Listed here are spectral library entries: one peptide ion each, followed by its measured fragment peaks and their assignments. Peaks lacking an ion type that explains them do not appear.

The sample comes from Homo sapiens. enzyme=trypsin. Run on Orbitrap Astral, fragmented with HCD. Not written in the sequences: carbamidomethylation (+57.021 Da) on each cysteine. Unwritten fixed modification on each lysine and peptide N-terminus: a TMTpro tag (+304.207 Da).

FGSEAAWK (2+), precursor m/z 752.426
	(305.213 511) [cleaved tag]
	(451.320 641) [y1]
	(568.337 367) [a3]
	(596.339 261) [b3]
	(637.398 500) [y2]
	(708.442 418) [y3]
	(725.375 768) [b4]
	(796.419 606) [b5]
	(867.458 999) [b6]
	(1053.528 329) [b7]
Certainty: 98%

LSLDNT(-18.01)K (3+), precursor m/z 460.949
	(173.127 78) [int(SL-CO)]
	(201.123 56) [int(SL)]
	(229.117 27) [int(LD)]
	(267.681 53) [y2(2+)]
	(305.214 309) [cleaved tag]
	(324.703 68) [y3(2+)]
	(382.212 38) [y4(2+)]
	(390.304 89) [a1]
	(418.298 455) [b1]
	(451.320 332) [y1]
	(487.319 313) [b2-H2O]
	(505.329 999) [b2]
	(534.355 52) [y2]
	(590.418 76) [a3]
	(600.400 32) [b3-H2O]
	(618.412 161) [b3]
	(648.400 187) [y3]
	(733.443 152) [b4]
	(746.400 47) [y4-NH3]
	(763.428 102) [y4]
	(829.471 33) [b5-H2O]
	(847.480 101) [b5]
Certainty: 90%

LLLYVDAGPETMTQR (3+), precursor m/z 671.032
	(136.075 996) [immonium Y]
	(155.081 84) [int(GP)]
	(158.092 89) [y1-NH3]
	(175.119 193) [y1]
	(199.107 69) [int(PE-CO)]
	(227.101 108) [int(PE)]
	(286.142 140) [int(VDA)]
	(328.148 100) [int(PET)]
	(390.307 73) [a1]
	(404.224 133) [y3]
	(418.297 274) [b1]
	(531.383 619) [b2]
	(535.263 125) [y4]
	(636.313 208) [y5]
	(644.466 999) [b3]
	(765.356 118) [y6]
	(779.531 87) [a4]
	(807.530 342) [b4]
	(862.405 286) [y7]
	(919.428 432) [y8]
	(990.463 202) [y9]
	(1105.485 154) [y10]
Certainty: 99%

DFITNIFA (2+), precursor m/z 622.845
	(120.080 999) [immonium F]
	(216.097 139) [int(TN)]
	(237.123 293) [y2]
	(420.239 552) [b1]
	(567.308 878) [b2]
	(652.397 84) [a3]
	(680.395 505) [b3]
	(763.430 270) [b4-H2O]
	(781.443 299) [b4]
	(895.482 781) [b5]
	(1008.561 60) [b6]
Certainty: 99%

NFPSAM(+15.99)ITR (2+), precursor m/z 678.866
	(112.086 59) [immonium R-NH3]
	(175.118 163) [y1]
	(305.217 69) [cleaved tag]
	(372.223 55) [y3-NH3]
	(389.249 83) [y3]
	(419.258 261) [b1]
	(538.335 143) [a2]
	(566.328 191) [b2]
	(646.867 999) [parent-CH4SO(2+)]
	(727.412 89) [y7-CH4SO]
	(821.440 113) [b5]
	(904.482 126) [b6-CH4SO]
	(968.487 62) [b6]
Certainty: 98%